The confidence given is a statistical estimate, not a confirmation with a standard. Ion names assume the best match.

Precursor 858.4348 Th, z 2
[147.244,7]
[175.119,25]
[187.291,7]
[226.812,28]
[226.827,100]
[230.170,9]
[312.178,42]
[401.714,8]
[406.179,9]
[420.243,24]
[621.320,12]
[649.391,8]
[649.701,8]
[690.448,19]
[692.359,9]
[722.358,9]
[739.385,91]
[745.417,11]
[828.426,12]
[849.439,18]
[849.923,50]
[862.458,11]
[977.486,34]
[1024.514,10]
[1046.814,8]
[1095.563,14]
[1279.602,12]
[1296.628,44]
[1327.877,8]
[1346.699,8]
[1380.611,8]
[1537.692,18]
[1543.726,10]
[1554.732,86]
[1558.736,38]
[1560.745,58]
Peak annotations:
- 175.12: y1 +R
- 312.18: y2 +H
- 739.39: y6
- 1024.51: y9 +GLD
- 1095.56: y10 +A
- 1296.63: y12 +NS
- 420.24: b1 +(+304.21)-D
- 621.32: b3 +NS
- 692.36: b4 +A
- 862.46: b6 +GL
- 977.49: b7 +D
- 722.36: y6-NH3
- 1279.60: y12-NH3
- 849.44: precursor-H2O(2+)
- 849.92: precursor-NH3(2+)
Matches: {"(+304.21)-DNSAGLDLANEHR": "secure, 99%"}
Monoisotopic mass: 1714.8559 Da
Explained intensity: 46%
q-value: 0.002

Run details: Proteins were proteolysed with trypsin. Mass spectrometer used: Orbitrap Fusion Lumos.